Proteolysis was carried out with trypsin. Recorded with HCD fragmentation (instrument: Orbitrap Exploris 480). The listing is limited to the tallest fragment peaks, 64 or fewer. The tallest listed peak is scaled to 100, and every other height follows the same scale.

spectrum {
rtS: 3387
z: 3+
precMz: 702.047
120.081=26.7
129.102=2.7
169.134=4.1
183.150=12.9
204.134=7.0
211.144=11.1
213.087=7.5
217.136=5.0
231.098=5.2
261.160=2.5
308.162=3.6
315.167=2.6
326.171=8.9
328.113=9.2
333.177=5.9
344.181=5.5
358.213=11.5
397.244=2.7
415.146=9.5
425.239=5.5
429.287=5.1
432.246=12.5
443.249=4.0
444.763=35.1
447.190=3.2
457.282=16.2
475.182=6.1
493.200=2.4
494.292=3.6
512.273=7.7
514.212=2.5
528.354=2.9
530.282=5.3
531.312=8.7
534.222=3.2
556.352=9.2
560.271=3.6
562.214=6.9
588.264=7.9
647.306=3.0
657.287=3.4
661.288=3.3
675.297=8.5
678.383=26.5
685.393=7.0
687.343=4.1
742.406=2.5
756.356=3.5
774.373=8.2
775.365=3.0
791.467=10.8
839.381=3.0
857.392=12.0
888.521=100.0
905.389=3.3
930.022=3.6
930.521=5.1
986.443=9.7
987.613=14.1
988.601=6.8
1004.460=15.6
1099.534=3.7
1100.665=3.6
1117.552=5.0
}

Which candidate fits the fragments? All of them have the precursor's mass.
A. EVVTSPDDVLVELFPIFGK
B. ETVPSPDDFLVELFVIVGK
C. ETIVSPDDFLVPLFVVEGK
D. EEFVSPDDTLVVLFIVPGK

C, namely ETIVSPDDFLVPLFVVEGK. Series b and y, matched ions: 1 for A, 2 for B, 17 for C and 1 for D.

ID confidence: 0.99
Marked peaks: {"204.13": "y2", "333.18": "y3", "432.25": "y4", "531.31": "y5", "678.38": "y6", "791.47": "y7", "888.52": "y8", "444.76": "y8 2+", "494.29": "y9 2+", "1100.67": "y10", "231.10": "b2", "344.18": "b3", "443.25": "b4", "530.28": "b5", "857.39": "b8", "1004.46": "b9", "1117.55": "b10", "129.10": "y1-H2O", "315.17": "y3-H2O", "213.09": "b2-H2O", "326.17": "b3-H2O", "425.24": "b4-H2O", "512.27": "b5-H2O", "839.38": "b8-H2O", "986.44": "b9-H2O", "1099.53": "b10-H2O", "183.15": "int PL-CO", "211.14": "int PL", "261.16": "int FL", "328.11": "int PDD", "358.21": "int PLF", "397.24": "int IVSP", "415.15": "int SPDD", "457.28": "int FLVP", "475.18": "int PDDF", "556.35": "int PLFVV", "588.26": "int PDDFL", "685.39": "int PLFVVE", "120.08": "immonium F"}